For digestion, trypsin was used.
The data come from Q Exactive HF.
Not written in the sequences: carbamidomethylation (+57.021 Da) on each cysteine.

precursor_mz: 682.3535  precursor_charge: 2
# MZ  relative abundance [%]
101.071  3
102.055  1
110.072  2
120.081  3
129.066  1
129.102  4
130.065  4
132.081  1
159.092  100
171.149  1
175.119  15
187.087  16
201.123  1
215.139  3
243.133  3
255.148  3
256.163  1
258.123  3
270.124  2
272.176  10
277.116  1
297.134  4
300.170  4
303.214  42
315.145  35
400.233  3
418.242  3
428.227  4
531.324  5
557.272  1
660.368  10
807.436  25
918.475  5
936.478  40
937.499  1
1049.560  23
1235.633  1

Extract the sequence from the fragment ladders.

Neutral precursor mass: 1362.692 Da, from m/z 682.3535 at charge 2+.

Start at 19.018 (water plus a proton) and follow the y series from the C-terminus:
y1 175.119: +156.101 = R
y2 303.214: +128.095 = K
y3 418.242: +115.028 = D
y4 531.324: +113.082 = L/I
y5 660.368: +129.044 = E
y6 807.436: +147.068 = F
y7 936.478: +129.042 = E
y8 1049.560: +113.082 = L/I
y9 1235.633: +186.073 = W
Last y -> MH+ (whole peptide): 128.07 = perhaps Q, or A + G (order unknown)

Take a proton (1.007) as the start and read the b series from the N-terminus:
b? 129.066: +128.059 = perhaps Q, or A + G (order unknown)
b? 315.145: +186.079 = W
b? 428.227: +113.082 = L/I
b? 557.272: +129.045 = E

The steps fix [128.059 Da]WLEFELDKR, where a mass stands for residues that they leave open. I and L are not distinguished.

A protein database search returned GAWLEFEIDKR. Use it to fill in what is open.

- GA: calculated 128.059, observed 128.059
Calculated mass 1362.693 Da; observed 1362.692 Da.

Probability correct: 99%
Interpreted peaks:
  101.071 a2
  102.055 E immonium
  120.081 F immonium
  129.066 b2
  159.092 W immonium
  175.119 y1
  215.139 internal-LE-28
  243.133 internal-LE
  258.123 internal-AW
  272.176 internal-WL-28
  277.116 internal-EF
  297.134 b3-18
  300.170 internal-WL
  303.214 y2
  315.145 b3
  400.233 y3-18
  418.242 y3
  428.227 b4
  531.324 y4
  557.272 b5
  660.368 y5
  807.436 y6
  918.475 y7-18
  936.478 y7
  1049.560 y8
  1235.633 y9